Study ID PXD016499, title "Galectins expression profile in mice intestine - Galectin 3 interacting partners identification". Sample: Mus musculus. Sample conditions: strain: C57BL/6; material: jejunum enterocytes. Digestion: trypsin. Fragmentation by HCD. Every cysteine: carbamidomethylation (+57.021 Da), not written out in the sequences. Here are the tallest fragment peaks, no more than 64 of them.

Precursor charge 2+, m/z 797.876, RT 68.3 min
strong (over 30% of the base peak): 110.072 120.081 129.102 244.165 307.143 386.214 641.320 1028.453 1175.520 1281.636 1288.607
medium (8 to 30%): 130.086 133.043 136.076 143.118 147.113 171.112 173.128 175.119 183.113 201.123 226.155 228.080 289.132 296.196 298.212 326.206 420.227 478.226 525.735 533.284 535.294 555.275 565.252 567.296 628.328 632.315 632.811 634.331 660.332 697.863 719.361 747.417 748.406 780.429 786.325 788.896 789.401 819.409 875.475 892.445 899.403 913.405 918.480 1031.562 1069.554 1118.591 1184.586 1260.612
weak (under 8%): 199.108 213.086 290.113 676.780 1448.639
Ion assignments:
y2	307.143
b9	1175.520
b8	1028.453
immonium F	120.081
b10	1288.607
y1-18	129.102
y1	147.113
a10	1260.612
y3	420.227
b6	786.325
immonium C(cam)	133.043
y4	567.296
y1-17	130.086
y2-18	289.132
b7	899.403
y11(2+)	719.361
b11	1448.639
y2-17	290.113
Plausible peptides: {"(+42.01)-DVEREDIEFICK": 0.65}
Measured neutral mass: 1593.737 Da